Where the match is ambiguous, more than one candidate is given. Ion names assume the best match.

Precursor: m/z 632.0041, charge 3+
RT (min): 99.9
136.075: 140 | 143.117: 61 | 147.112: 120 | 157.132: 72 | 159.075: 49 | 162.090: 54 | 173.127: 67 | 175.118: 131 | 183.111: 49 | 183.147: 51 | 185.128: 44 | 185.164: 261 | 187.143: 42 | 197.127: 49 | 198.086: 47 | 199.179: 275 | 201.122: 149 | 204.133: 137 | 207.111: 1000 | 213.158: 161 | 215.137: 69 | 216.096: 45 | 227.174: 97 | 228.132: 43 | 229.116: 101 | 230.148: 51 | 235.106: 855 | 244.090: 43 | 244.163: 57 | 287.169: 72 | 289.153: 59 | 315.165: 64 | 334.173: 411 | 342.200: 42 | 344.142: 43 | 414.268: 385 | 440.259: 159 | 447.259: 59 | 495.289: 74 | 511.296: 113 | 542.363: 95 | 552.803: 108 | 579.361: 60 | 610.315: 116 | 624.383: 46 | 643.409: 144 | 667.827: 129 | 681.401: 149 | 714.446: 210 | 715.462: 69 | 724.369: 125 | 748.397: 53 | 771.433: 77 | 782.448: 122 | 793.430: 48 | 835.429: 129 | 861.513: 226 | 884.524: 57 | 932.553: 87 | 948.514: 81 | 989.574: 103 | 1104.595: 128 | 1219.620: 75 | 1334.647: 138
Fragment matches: no ion series assigned
Suggested sequence: unassigned
Observed mass: 1892.990 Da

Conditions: Proteolytic enzyme: trypsin. The instrument in this experiment was Q Exactive Plus; ions were fragmented by HCD.